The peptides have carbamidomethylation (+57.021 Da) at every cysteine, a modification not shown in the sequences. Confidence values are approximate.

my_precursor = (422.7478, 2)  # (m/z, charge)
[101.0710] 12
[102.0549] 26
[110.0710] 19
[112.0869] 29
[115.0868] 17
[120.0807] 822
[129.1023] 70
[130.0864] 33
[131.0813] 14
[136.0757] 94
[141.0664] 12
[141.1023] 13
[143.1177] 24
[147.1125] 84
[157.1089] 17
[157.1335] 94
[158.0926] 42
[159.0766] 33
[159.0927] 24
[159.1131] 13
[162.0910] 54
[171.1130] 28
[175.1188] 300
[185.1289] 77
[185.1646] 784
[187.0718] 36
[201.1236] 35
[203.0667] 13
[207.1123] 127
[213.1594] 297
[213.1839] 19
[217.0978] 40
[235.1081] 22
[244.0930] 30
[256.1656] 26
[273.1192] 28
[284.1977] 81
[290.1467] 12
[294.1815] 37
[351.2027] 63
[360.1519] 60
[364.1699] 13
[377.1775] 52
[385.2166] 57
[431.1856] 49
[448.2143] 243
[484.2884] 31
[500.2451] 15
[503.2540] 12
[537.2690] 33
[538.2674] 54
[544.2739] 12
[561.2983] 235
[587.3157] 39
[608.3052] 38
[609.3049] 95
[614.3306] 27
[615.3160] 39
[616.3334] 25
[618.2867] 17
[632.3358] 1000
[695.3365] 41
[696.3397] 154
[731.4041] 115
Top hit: LVALASDR (prob. 99%)
Modifications: none | Chemical formula: C36H65N11O12 | Cleavages seen: 7 of 7 | Protein: Cytidylate kinase (cmk, Q1LQG9) | Location: 41-48 | Protein's organism: Cupriavidus metallidurans | Order not fixed by the main ion series: none
Assigned peaks: 112.09 imm. R-17 | 131.08 AS-28 internal | 141.07 AS-18 internal | 143.12 VA-28 internal | 157.11 y1-18 | 157.13 AL-28 internal | 158.09 y1-17 | 159.08 AS internal | 171.11 VA internal | 175.12 y1 | 185.13 AL internal | 185.16 a2 | 203.07 SD internal | 213.16 b2 | 256.17 ALA internal | 273.12 y2-17 | 284.20 b3 | 290.15 y2 | 360.15 y3-17 | 377.18 y3 | 431.19 y4-17 | 448.21 y4 | 544.27 y5-17 | 561.30 y5 | 614.33 y6-18 | 632.34 y6 | 731.40 y7

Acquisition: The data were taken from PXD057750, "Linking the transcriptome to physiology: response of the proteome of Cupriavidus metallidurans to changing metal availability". The sample derives from Cupriavidus metallidurans CH34. Experimental condition: medium: Tris-buffered mineral salt medium with sodium gluconate. The protease used was trypsin. Instrument used: Orbitrap Exploris 480. Fragmentation used: HCD.